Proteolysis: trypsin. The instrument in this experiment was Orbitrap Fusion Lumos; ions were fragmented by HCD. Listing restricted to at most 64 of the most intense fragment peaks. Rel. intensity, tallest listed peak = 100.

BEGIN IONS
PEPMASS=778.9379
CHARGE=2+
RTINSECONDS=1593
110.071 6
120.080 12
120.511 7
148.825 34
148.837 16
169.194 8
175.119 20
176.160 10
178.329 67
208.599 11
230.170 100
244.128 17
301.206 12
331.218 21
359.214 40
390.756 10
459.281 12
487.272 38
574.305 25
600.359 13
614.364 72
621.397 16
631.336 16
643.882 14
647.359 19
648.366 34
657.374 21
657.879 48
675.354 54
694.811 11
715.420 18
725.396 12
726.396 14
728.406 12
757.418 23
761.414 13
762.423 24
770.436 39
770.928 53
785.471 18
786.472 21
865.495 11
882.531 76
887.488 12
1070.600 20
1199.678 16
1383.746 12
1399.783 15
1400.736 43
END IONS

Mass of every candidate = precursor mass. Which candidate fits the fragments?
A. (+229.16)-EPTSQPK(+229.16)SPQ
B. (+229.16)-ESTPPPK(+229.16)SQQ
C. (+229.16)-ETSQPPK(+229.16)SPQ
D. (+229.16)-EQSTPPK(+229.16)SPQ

Answer: D
Counting the matched b and y ions gives 4 for A, 1 for B, 6 for C and 9 for D.

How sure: 98%
Peaks accounted for: whole tag 230.170, y2 244.128, a1 331.218, b1 359.214, a2 459.281, b2 487.272, b3 574.305, a4 647.359, b8-18^2 648.366, b8^2 657.374, b4 675.354, precursor-17^2 770.436, y5 785.471, y6-17 865.495, y6 882.531, y8 1070.600